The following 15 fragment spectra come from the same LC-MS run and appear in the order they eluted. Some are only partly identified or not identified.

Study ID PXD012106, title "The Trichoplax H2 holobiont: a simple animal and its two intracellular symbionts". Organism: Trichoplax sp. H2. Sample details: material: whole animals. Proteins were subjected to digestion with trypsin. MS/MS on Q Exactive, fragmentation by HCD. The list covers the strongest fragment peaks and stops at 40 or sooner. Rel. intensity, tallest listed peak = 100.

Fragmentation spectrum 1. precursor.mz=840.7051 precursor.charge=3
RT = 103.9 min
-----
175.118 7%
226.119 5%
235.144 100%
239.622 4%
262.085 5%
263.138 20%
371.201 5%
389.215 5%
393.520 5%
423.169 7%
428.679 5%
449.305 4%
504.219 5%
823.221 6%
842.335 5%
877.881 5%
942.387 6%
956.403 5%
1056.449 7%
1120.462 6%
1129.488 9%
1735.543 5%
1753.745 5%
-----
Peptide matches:
* YVC(+57.02)TNKPC(+57.02)PLETNTC(+57.02)EYQNK isolated at M+1	85%
Monoisotopic mass: 2518.0927 Da | Observed mass: 2519.093 Da (M+1 peak)
Fragment matches: 389.215 y3, 942.387 y7, 1056.449 y8, 1753.745 y14, 263.138 b2, 423.169 b3, 371.201 y3-H2O, 1120.462 y18-NH3++, 235.144 a2, 262.085 int(C(+57.02)T), 504.219 int(C(+57.02)TNK)

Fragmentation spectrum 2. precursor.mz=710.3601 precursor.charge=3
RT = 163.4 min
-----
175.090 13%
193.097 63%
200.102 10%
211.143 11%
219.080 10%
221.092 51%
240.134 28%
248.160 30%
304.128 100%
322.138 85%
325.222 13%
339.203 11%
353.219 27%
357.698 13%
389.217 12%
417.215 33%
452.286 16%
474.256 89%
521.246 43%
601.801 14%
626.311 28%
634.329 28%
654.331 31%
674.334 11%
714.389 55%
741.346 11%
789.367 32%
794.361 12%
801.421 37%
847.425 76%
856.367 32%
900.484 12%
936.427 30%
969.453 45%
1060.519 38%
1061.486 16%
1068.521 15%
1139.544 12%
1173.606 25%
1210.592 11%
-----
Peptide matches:
* GYTIPTGHQIC(+57.02)VSPTVNQR isolated at M+1	99%
Monoisotopic mass: 2127.0531 Da | Observed mass: 2128.058 Da (M+1 peak)
Fragment matches: 714.389 y6, 357.698 y6++, 801.421 y7, 900.484 y8, 1060.519 y9, 1173.606 y10, 847.425 y15++, 221.092 b2, 322.138 b3, 304.128 b3-H2O, 193.097 a2, 211.143 int(IP), 521.246 int(PTGHQ), 634.329 int(PTGHQI)

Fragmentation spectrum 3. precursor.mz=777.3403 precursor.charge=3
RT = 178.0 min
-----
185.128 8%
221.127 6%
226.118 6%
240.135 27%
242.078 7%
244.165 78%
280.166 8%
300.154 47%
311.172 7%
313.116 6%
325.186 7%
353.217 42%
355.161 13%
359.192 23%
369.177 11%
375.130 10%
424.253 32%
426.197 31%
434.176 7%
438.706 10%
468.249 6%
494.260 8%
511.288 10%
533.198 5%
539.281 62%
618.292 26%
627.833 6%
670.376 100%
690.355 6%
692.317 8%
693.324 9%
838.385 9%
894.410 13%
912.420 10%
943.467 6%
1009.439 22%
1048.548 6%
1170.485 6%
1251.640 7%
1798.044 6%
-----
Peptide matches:
* QPVC(+57.02)PQTTFTC(+57.02)GNGYC(+57.02)VDPK isolated at M+1	90%
Monoisotopic mass: 2327.9973 Da | Observed mass: 2328.999 Da (M+1 peak)
Fragment matches: 244.165 y2, 359.192 y3, 618.292 y5, 1009.439 y9, 226.118 b2, 325.186 b3, 912.420 b8, 692.317 b6-H2O, 894.410 b8-H2O, 375.130 int(C(+57.02)VD), 693.324 b6-H2O isotope

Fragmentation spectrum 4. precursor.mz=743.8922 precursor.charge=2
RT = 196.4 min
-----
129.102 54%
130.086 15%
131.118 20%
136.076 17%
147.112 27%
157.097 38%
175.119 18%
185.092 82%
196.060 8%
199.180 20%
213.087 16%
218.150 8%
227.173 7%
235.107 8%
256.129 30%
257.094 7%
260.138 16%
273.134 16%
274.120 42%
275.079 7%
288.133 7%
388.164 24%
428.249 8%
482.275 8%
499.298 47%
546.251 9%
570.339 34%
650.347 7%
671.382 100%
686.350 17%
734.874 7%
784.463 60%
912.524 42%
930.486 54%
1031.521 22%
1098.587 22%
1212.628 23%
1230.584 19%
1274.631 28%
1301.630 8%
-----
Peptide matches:
* LC(+57.02)NWQITAPAGVR isolated at M+1	90%
Monoisotopic mass: 1484.7558 Da | Observed mass: 1485.770 Da (M+1 peak)
Fragment matches: 175.119 y1, 499.298 y5, 570.339 y6, 671.382 y7, 784.463 y8, 912.524 y9, 1098.587 y10, 1212.628 y11, 274.120 b2, 388.164 b3, 482.275 y5-NH3, 734.874 p-NH3++, 129.102 int(GV-CO), 157.097 int(GV), 275.079 int(C(+57.02)N)

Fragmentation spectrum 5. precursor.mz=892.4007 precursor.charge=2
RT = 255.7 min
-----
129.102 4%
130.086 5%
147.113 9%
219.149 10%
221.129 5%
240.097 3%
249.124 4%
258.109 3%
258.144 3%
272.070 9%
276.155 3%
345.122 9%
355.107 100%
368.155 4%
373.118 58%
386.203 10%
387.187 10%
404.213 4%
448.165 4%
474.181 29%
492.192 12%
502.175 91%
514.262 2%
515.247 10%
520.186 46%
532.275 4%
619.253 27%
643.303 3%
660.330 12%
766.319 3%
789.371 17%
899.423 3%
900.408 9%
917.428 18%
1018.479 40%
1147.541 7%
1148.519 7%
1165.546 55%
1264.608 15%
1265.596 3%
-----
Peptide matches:
* C(+39.99)GATFVFTQEQQQEK	70%
Observed mass: 1782.787 Da
Fragment matches: 147.113 y1, 276.155 y2, 404.213 y3, 532.275 y4, 660.330 y5, 789.371 y6, 917.428 y7, 1018.479 y8, 1165.546 y9, 1264.608 y10, 272.070 b3, 373.118 b4, 520.186 b5, 619.253 b6, 766.319 b7, 129.102 y1-H2O, 130.086 y1-NH3, 258.144 y2-H2O, 386.203 y3-H2O, 387.187 y3-NH3, 514.262 y4-H2O, 515.247 y4-NH3, 643.303 y5-NH3, 899.423 y7-H2O, 900.408 y7-NH3, 1147.541 y9-H2O, 1148.519 y9-NH3, 355.107 b4-H2O, 502.175 b5-H2O, 345.122 a4, 492.192 a5, 221.129 int(TF-CO), 240.097 int(QE-H2O), 249.124 int(TF), 258.109 int(QE)

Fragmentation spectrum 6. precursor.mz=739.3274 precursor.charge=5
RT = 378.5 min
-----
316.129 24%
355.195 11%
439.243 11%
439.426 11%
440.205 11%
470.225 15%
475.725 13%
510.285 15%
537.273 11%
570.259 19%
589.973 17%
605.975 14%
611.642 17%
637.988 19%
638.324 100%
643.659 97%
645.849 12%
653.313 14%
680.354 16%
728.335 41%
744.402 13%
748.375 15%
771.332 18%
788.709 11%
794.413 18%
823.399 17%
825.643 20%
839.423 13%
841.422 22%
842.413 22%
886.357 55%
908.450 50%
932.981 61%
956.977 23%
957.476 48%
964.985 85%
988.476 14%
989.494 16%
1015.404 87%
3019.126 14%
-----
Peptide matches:
* KPEDWDDEM(+15.99)DGEWEPPMIDNPEFKGEWKPK isolated at M+2	65%
* KPEDWDDEMDGEWEPPM(+15.99)IDNPEFKGEWKPK isolated at M+2	20%
The peaks do not settle the modification site.
Observed mass: 3691.601 Da (M+2 peak)
Fragment matches (best match): 744.402 y6, 510.285 y8++, 680.354 y11++, 794.413 y13++, 908.450 y15++, 605.975 y15+++, 956.977 y16++, 638.324 y16+++, 355.195 b3, 470.225 b4, 771.332 b6, 886.357 b7, 1015.404 b8, 957.476 y16++ isotope

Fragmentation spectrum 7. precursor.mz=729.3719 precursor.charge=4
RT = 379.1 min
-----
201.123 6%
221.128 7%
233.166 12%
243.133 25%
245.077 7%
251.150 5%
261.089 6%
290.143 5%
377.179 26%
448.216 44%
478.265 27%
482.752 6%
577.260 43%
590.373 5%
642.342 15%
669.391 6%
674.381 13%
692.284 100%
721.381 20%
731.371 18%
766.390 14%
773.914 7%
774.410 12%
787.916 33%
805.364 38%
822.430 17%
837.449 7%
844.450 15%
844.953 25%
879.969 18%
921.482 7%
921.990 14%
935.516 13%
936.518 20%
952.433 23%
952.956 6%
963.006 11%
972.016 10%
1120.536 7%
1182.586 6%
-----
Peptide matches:
* AIKENLPTAEHEQLLATTFIDEASDR isolated at M+2	90%
Monoisotopic mass: 2911.4563 Da | Observed mass: 2913.458 Da (M+2 peak)
Fragment matches: 290.143 y2, 377.179 y3, 448.216 y4, 577.260 y5, 692.284 y6, 805.364 y7, 952.433 y8, 669.391 b6, 731.371 b13++, 787.916 b14++, 844.450 b15++, 879.969 b16++, 822.430 b22+++, 921.482 b17-H2O++, 921.990 b17-NH3++, 972.016 b18-H2O++, 245.077 int(DE), 844.953 b15++ isotope

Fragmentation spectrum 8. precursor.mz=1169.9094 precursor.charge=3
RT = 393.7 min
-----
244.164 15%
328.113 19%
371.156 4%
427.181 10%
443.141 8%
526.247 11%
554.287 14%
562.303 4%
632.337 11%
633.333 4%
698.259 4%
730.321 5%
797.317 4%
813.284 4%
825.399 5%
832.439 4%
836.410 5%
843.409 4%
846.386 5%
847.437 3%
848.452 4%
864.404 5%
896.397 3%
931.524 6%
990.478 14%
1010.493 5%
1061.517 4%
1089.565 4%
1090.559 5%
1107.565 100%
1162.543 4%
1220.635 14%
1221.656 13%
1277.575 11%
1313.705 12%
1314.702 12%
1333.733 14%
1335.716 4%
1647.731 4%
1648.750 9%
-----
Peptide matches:
* LLEDDGSLFATDPSADPDDVVLIPYSSGTTGLPK isolated at M+2	90%
Monoisotopic mass: 3504.7036 Da | Observed mass: 3506.706 Da (M+2 peak)
Fragment matches: 244.164 y2, 847.437 y9, 1107.565 y11, 554.287 y11++, 1220.635 y12, 1333.733 y13, 730.321 b7, 843.409 b8, 990.478 b9, 1061.517 b10, 1162.543 b11, 1277.575 b12, 1647.731 b16, 1089.565 y11-H2O, 1090.559 y11-NH3, 825.399 b8-H2O, 328.113 int(DPD), 371.156 int(DPSA), 427.181 int(PDDV), 443.141 int(DPDD), 526.247 int(PDDVV)

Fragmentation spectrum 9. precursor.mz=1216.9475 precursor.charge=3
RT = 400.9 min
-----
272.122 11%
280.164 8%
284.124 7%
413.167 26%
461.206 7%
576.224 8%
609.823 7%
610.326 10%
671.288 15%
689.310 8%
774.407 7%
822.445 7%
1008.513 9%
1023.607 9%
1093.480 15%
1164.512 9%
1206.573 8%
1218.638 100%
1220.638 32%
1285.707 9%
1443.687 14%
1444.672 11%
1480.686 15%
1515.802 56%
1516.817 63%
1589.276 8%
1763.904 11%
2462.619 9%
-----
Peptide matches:
* GVDVWNLEAMKEAPGEEYLPSIPIADSNLLYGR isolated at M+2	60%
Observed mass: 3647.821 Da (M+2 peak)
Fragment matches: 822.445 y7, 1008.513 y9, 1218.638 y11, 609.823 y11++, 1515.802 y14, 272.122 b3, 1443.687 b13, 1206.573 b22-NH3++, 284.124 int(PGE), 576.224 int(PGEEY), 689.310 int(PGEEYL), 610.326 y11++ isotope, 1516.817 y14 isotope

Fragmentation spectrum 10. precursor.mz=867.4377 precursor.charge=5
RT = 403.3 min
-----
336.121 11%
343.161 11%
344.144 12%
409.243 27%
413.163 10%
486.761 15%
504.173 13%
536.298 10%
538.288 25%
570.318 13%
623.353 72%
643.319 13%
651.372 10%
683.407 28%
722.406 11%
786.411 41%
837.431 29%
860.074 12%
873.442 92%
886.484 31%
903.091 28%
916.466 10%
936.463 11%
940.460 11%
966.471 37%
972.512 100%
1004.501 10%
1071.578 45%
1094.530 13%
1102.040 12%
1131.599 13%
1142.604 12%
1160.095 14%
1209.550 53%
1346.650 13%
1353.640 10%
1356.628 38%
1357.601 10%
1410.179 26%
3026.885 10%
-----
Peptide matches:
* IDDC(+57.02)INVSGHLTSTAQVESALIEHDLVAEAAVVSYPHEIK isolated at M+2	90%
Monoisotopic mass: 4330.1427 Da | Observed mass: 4332.152 Da (M+2 peak)
Fragment matches: 623.353 y5, 786.411 y6, 873.442 y7, 972.512 y8, 486.761 y8++, 1071.578 y9, 536.298 y9++, 1142.604 y10, 916.466 y25+++, 344.144 b3, 504.173 b4, 1353.640 b25++, 1410.179 b26++, 940.460 b26+++, 343.161 int(AEAA)

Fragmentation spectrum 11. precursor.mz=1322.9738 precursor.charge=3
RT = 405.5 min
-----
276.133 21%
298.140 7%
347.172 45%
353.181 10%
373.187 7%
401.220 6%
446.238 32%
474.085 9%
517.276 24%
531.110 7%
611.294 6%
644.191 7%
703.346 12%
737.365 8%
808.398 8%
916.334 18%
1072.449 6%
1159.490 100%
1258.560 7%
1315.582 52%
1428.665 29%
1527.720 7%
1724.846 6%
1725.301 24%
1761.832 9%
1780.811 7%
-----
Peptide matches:
* AFQVAPAELEALLMTHDNVMDAAVIGVPDEDC(+57.02)GELPK isolated at M+1	90%
Monoisotopic mass: 3964.8897 Da | Observed mass: 3965.900 Da (M+1 peak)
Fragment matches: 703.346 y6, 1159.490 y10, 1258.560 y11, 1315.582 y12, 1428.665 y13, 1527.720 y14, 1725.301 y32++, 347.172 b3, 446.238 b4, 517.276 b5, 276.133 int(FQ), 298.140 int(PAE)

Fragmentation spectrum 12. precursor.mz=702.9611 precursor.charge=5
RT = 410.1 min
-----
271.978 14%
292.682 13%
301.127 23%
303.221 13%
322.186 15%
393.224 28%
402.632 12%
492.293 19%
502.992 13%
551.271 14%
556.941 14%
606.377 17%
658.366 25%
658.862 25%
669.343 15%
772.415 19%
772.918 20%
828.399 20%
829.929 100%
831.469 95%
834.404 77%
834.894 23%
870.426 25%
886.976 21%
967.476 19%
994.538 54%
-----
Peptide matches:
* AC(+57.02)VIHGSELKEISQDALDDILAHYPEIVFAR isolated at M+1	90%
Monoisotopic mass: 3508.7661 Da | Observed mass: 3509.769 Da (M+1 peak)
Fragment matches: 393.224 y3, 492.293 y4, 831.469 y7, 994.538 y8, 658.366 y11++, 772.415 y13++, 829.929 y14++, 967.476 b9, 669.343 b12++, 834.404 b15++, 301.127 int(HY), 322.186 int(LAH), 658.862 y11++ isotope, 772.918 y13++ isotope

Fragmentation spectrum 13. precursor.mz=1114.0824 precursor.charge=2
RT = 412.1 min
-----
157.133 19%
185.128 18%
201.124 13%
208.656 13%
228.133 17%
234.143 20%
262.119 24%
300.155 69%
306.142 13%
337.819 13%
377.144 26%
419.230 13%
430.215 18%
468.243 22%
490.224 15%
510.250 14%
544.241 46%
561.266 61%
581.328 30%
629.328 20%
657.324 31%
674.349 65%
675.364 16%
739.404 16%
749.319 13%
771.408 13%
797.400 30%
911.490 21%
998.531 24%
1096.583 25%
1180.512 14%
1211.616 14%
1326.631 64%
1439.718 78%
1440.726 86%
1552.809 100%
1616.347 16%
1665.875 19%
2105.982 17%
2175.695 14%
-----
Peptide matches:
* ALDFNIILDDVSITDLSFSK isolated at M+1	99%
Monoisotopic mass: 2225.1467 Da | Observed mass: 2226.150 Da (M+1 peak)
Fragment matches: 234.143 y2, 468.243 y4, 581.328 y5, 797.400 y7, 1096.583 y10, 1211.616 y11, 1326.631 y12, 1439.718 y13, 1552.809 y14, 1665.875 y15, 185.128 b2, 300.155 b3, 561.266 b5, 674.349 b6, 544.241 b5-NH3, 657.324 b6-NH3, 157.133 a2, 201.124 int(SI), 228.133 int(NI), 262.119 int(FN), 377.144 int(DFN), 1440.726 y13 isotope

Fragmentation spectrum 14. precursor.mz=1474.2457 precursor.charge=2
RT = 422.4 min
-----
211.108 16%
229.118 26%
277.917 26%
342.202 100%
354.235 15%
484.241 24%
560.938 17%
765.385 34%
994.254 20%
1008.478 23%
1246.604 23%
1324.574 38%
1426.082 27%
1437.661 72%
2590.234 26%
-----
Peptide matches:
* EVLLPTGLDVMDLLLNSDQDTFENVR isolated at M+1	90%
Monoisotopic mass: 2945.4692 Da | Observed mass: 2946.477 Da (M+1 peak)
Fragment matches: 765.385 y6, 1008.478 y8, 1324.574 y11, 1437.661 y12, 1246.604 y22++, 229.118 b2, 342.202 b3, 211.108 b2-H2O, 484.241 int(PTGLD)

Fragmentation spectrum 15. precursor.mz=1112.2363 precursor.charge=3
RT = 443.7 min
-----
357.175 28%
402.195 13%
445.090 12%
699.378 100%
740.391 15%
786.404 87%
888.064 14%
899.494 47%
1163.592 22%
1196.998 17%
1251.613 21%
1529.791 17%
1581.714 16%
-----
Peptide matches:
* VTSNPAAVEEDIQFILNEISTYLSPDVNVR isolated at M+1	60%
Observed mass: 3333.687 Da (M+1 peak)
Fragment matches: 699.378 y6, 786.404 y7, 899.494 y8, 1163.592 y10, 402.195 b4, 740.391 b8, 357.175 int(DIQ)